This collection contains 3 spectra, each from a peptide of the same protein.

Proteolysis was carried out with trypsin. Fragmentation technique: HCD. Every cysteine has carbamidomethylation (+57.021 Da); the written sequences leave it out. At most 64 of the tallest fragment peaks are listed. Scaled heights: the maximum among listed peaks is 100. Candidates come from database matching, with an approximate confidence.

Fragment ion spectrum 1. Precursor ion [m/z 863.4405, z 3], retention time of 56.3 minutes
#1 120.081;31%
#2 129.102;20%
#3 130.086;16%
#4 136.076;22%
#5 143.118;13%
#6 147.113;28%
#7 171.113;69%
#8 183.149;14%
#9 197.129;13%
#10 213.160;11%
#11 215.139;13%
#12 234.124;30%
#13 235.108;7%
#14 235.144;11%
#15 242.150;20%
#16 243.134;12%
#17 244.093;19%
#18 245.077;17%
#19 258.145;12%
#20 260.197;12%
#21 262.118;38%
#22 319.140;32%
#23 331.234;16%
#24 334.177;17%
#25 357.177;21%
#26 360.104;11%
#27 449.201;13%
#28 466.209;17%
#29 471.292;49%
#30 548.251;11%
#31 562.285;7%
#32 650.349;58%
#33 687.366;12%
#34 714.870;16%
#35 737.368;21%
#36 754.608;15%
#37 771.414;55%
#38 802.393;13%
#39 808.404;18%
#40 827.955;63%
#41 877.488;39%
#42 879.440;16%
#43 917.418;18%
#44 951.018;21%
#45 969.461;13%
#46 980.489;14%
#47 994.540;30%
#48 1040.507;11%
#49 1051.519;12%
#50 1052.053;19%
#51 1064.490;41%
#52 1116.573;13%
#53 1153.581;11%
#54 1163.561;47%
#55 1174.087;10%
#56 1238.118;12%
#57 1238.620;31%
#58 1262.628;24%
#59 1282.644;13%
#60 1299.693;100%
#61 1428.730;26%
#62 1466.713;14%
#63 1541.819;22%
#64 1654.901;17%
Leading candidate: LGADEDSFVILEPETNRELEALK - 99%
Annotation: y_1 (147.113), y_2 (260.197), y_3 (331.234), y_11 (1299.693), y_11^2 (650.349), y_12 (1428.730), y_12^2 (714.870), y_13 (1541.819), y_13^2 (771.414), y_14 (1654.901), y_14^2 (827.955), y_15^2 (877.488), y_16^2 (951.018), y_17^2 (994.540), y_18^2 (1052.053), y_19^2 (1116.573), y_20^2 (1174.087), y_22^2 (1238.118), b_2 (171.113), b_3 (242.150), b_4 (357.177), y_1-H2O (129.102), y_1-NH3 (130.086), a_2 (143.118), internal-VI (213.160), internal-LE-CO (215.139), internal-SF (235.108), internal-LE (243.134), internal-GAD (244.093), internal-DE (245.077), internal-SFV (334.177), internal-DED (360.104), internal-DSFV (449.201), imm. F (120.081), y_22^2 13C (1238.620)

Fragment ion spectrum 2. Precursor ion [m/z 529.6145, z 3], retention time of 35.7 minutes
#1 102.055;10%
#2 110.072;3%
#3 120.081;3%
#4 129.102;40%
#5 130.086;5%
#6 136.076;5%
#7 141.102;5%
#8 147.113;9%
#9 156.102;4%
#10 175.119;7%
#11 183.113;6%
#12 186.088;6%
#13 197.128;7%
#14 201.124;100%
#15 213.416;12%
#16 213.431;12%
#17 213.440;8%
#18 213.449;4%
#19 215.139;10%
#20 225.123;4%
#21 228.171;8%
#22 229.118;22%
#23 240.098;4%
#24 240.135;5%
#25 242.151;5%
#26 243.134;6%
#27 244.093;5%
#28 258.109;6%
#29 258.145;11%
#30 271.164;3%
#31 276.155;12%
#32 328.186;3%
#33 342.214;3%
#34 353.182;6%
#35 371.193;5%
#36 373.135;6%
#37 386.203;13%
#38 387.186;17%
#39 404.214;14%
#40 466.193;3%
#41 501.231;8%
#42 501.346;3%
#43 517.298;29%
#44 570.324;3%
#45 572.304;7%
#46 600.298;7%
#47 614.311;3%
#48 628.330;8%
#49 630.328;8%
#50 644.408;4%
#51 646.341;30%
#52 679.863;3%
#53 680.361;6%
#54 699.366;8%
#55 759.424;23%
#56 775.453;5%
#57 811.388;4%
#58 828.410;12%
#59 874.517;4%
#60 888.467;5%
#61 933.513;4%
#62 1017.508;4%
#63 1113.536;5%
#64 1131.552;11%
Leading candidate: DLVKNEELEIQEK - 99%
Annotation: y_1 (147.113), y_2 (276.155), y_3 (404.214), y_4 (517.298), y_5 (646.341), y_6 (759.424), y_7 (888.467), y_8 (1017.508), y_9 (1131.552), y_10^2 (630.328), y_11^2 (679.863), b_2 (229.118), b_3 (328.186), b_5 (570.324), b_6 (699.366), b_7 (828.410), y_1-H2O (129.102), y_1-NH3 (130.086), y_2-H2O (258.145), y_3-H2O (386.203), y_3-NH3 (387.186), y_5-H2O (628.330), y_9-H2O (1113.536), b_7-NH3 (811.388), a_2 (201.124), internal-EL-CO (215.139), internal-EL-H2O (225.123), internal-VK (228.171), internal-QE-H2O (240.098), internal-IQ (242.151), internal-EL (243.134), internal-NE (244.093), internal-QE (258.109), internal-VKN (342.214), internal-EIQ-H2O (353.182), internal-EIQ (371.193), internal-NEE (373.135), internal-KNEE (501.231), imm. E (102.055)

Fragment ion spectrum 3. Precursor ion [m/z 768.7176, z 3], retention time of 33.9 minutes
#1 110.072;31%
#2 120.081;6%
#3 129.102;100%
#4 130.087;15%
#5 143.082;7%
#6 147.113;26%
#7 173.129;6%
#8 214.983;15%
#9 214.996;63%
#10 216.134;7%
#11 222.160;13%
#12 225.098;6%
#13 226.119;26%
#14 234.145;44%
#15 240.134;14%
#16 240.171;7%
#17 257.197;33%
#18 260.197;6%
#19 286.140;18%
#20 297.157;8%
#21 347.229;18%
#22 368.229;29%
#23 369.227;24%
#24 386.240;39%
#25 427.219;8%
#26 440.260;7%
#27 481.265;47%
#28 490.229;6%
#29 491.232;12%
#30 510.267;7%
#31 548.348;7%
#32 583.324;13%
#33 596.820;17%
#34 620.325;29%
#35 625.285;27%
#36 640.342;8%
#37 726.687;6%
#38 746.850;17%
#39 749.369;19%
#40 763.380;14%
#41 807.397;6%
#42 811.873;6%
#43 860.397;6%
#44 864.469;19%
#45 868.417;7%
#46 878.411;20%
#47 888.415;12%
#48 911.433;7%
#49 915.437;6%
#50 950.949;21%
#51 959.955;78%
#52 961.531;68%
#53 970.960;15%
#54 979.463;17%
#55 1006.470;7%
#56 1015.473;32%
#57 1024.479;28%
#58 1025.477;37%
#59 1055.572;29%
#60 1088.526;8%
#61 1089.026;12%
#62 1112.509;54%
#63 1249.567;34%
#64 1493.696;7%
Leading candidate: KKEPSLESGVHSFEEGSELSK - 99%
Annotation: y_1 (147.113), y_2 (234.145), y_3 (347.229), y_6 (620.325), y_7 (749.369), y_8 (878.411), y_9 (1025.477), y_10 (1112.509), y_11 (1249.567), y_11^2 (625.285), y_14^2 (746.850), y_17^2 (911.433), y_18^2 (959.955), y_19^2 (1024.479), y_20^2 (1088.526), b_2 (257.197), b_2^2 (129.102), b_3 (386.240), b_10 (1055.572), b_11^2 (596.820), b_12^2 (640.342), b_18^2 (979.463), y_1-NH3 (130.087), y_2-H2O (216.134), y_8-H2O (860.397), y_18-H2O^2 (950.949), y_19-H2O^2 (1015.473), b_2-NH3 (240.171), b_3-H2O (368.229), internal-HS (225.098), internal-EPSL (427.219), imm. H (110.072), imm. F (120.081), y_20^2 13C (1089.026)

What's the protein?
Claspin (CLSPN, Q9HAW4, Homo sapiens).

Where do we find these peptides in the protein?
KKEPSLESGVHSFEEGSELSK (249-269), DLVKNEELEIQEK (400-412), LGADEDSFVILEPETNRELEALK (510-532).

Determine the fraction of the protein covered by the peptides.
The protein has 1339 residues and they cover 57 of them (4%).